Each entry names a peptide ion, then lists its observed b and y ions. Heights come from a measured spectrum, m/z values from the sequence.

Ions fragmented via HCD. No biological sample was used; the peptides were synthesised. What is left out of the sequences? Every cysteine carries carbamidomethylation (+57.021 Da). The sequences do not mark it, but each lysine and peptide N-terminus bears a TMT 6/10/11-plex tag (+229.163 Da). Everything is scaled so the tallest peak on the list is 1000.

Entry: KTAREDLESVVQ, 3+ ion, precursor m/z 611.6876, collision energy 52
147.076/1000 (y1)
246.145/118 (y2)
294.218/59 (b1^2)
344.742/59 (b2^2)
380.260/59 (b3^2)
458.311/59 (b4^2)
522.832/74 (b5^2)
580.345/574 (b6^2)
587.428/88 (b1)
636.887/44 (b7^2)
688.476/29 (b2)
701.409/74 (b8^2)
759.513/29 (b3)
1159.684/15 (b6)

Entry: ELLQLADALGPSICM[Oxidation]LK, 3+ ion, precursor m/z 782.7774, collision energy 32
359.213/30 (b1)
376.276/440 (y1)
398.717/140 (y4^2)
455.259/90 (y5^2)
472.297/100 (b2)
489.360/240 (y2)
498.775/30 (y6^2)
547.301/1000 (y7^2)
575.812/500 (y8^2)
585.381/270 (b3)
632.354/90 (y9^2)
636.395/220 (y3)
667.872/20 (y10^2)
713.440/920 (b4)
796.426/630 (y4)
826.524/280 (b5)
897.561/160 (b6)
909.510/130 (y5)
996.542/100 (y6)
1012.588/470 (b7)
1083.625/770 (b8)
1093.595/520 (y7)
1150.616/520 (y8)
1196.709/470 (b9)
1253.730/470 (b10)
1263.700/60 (y9)
1437.815/20 (b12)
1449.764/30 (y11)
1550.899/20 (b13)

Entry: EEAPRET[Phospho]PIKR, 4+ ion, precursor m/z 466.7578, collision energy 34
175.119/100 (y1)
248.176/10 (y4^3)
266.692/70 (y2^2)
359.213/60 (b1)
371.760/1000 (y4^2)
406.727/60 (b5^2)
459.592/50 (y9^3)
471.248/60 (b6^2)
488.255/140 (b2)
559.292/70 (b3)
561.755/40 (b7^2)
563.971/40 (b10^3)

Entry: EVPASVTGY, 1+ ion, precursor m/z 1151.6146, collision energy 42
182.081/20 (y1)
239.103/10 (y2)
359.213/1000 (b1)
458.281/260 (b2)
555.334/60 (b3)
626.371/70 (b4)
713.403/50 (b5)

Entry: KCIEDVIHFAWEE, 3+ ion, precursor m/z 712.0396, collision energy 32
148.060/20 (y1)
277.103/30 (y2)
430.775/10 (b3^2)
463.182/60 (y3)
495.296/20 (b4^2)
552.810/300 (b5^2)
602.344/440 (b6^2)
658.886/1000 (b7^2)
727.416/420 (b8^2)
800.950/120 (b9^2)
818.347/20 (y6)
836.468/160 (b10^2)
929.508/20 (b11^2)
1104.612/30 (b5)
1203.681/30 (b6)
1316.765/60 (b7)

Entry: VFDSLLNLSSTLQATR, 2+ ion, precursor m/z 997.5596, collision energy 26
175.119/100 (y1)
276.167/30 (y2)
329.239/400 (b1)
347.204/70 (y3)
475.262/60 (y4)
476.307/130 (b2)
588.346/30 (y5)
591.334/1000 (b3)
678.366/90 (b4)
689.394/40 (y6)
776.426/80 (y7)
791.450/190 (b5)
863.458/190 (y8)
904.534/200 (b6)
976.542/190 (y9)
1018.577/120 (b7)
1090.585/220 (y10)
1131.661/140 (b8)
1203.669/160 (y11)
1218.693/60 (b9)
1305.725/20 (b10)
1316.753/60 (y12)
1403.785/590 (y13)
1406.773/30 (b11)
1518.812/90 (y14)
1647.916/30 (b13)
1665.881/200 (y15)
1718.953/20 (b14)
1820.000/20 (b15)

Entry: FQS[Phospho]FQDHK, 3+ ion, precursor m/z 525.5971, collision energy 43
257.171/330 (y2^2)
314.684/50 (y3^2)
376.276/1000 (y1)
377.239/360 (b1)
505.297/350 (b2)
513.335/450 (y2)
628.362/120 (y3)
756.420/20 (y4)

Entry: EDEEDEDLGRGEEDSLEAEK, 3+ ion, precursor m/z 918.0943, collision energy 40
359.213/290 (b1)
376.276/580 (y1)
474.240/700 (b2)
505.318/250 (y2)
576.355/430 (y3)
603.282/250 (b3)
705.398/280 (y4)
709.318/40 (b10^2)
732.325/230 (b4)
746.378/10 (y11^2)
774.889/30 (y12^2)
802.350/50 (b12^2)
818.482/110 (y5)
831.431/340 (y13^2)
847.352/730 (b5)
866.871/40 (b13^2)
905.514/340 (y6)
924.384/280 (b14^2)
953.466/100 (y15^2)
967.900/40 (b15^2)
976.394/200 (b6)
1010.979/60 (y16^2)
1020.541/80 (y7)
1024.443/20 (b16^2)
1088.964/80 (b17^2)
1091.421/1000 (b7)
1124.482/10 (b18^2)
1140.022/60 (y18^2)
1149.584/60 (y8)
1189.004/30 (b19^2)
1197.535/30 (y19^2)
1204.505/120 (b8)
1261.527/80 (b9)
1335.648/100 (y10)
1603.692/20 (b12)
1732.735/30 (b13)

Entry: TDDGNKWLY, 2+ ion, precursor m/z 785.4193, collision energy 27
331.218/50 (b1)
446.245/190 (b2)
545.301/160 (b6^2)
561.272/480 (b3)
638.340/510 (b7^2)
694.882/1000 (b8^2)
732.336/40 (b5)
838.502/40 (y4)
952.545/10 (y5)
1009.567/430 (y6)
1089.594/30 (b6)
1124.594/160 (y7)
1239.621/70 (y8)

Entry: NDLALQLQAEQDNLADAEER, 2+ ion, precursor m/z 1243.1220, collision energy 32
175.119/230 (y1)
304.162/330 (y2)
344.213/150 (b1)
459.240/920 (b2)
504.241/1000 (y4)
572.324/440 (b3)
619.268/100 (y5)
643.361/720 (b4)
690.305/160 (y6)
756.445/620 (b5)
803.389/50 (y7)
884.504/550 (b6)
917.432/710 (y8)
997.588/360 (b7)
1125.646/240 (b8)
1160.518/140 (y10)
1196.684/110 (b9)
1289.560/120 (y11)
1325.726/80 (b10)
1360.598/130 (y12)
1488.656/100 (y13)
1568.812/140 (b12)
1601.740/70 (y14)
1729.799/60 (y15)
1842.883/50 (y16)

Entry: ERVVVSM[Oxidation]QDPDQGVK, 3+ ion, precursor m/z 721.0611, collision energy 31
330.716/10 (y4^2)
357.229/10 (b4^2)
359.213/10 (b1)
376.276/210 (y1)
406.763/20 (b5^2)
436.756/180 (y6^2)
475.344/40 (y2)
494.269/30 (y7^2)
523.797/40 (b7^2)
532.366/210 (y3)
587.826/50 (b8^2)
645.340/1000 (b9^2)
660.424/210 (y4)
693.866/30 (b10^2)
713.451/20 (b4)
751.380/220 (b11^2)
775.451/80 (y5)
812.519/30 (b5)
815.409/80 (b12^2)
843.920/40 (b13^2)
872.504/670 (y6)
893.454/50 (b14^2)
899.551/10 (b6)
987.531/50 (y7)
1046.587/10 (b7)
1115.589/10 (y8)
1174.645/20 (b8)
1289.672/90 (b9)

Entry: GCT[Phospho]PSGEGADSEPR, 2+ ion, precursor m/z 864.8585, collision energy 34
175.119/160 (y1)
272.172/870 (y2)
287.192/80 (b1)
447.222/80 (b2)
488.246/570 (y4)
628.236/100 (b3)
674.310/120 (y6)
731.332/180 (y7)
917.396/80 (y9)
998.385/40 (b7)
1004.428/40 (y10)
1101.481/1000 (y11)
1241.471/60 (b10)
1457.545/40 (b12)

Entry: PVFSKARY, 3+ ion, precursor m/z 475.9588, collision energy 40
182.081/360 (y1)
338.182/90 (y2)
409.219/120 (y3)
426.291/860 (b2)
500.793/150 (y6^2)
509.328/1000 (b5^2)
544.847/610 (b6^2)
550.327/180 (y7^2)
573.360/320 (b3)
660.392/110 (b4)
853.509/120 (y5)
1000.578/150 (y6)

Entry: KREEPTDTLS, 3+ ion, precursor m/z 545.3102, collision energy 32
106.050/130 (y1)
219.134/90 (y2)
436.790/20 (b3^2)
501.311/190 (b4^2)
600.361/30 (b6^2)
657.875/800 (b7^2)
708.398/1000 (b8^2)
764.940/150 (b9^2)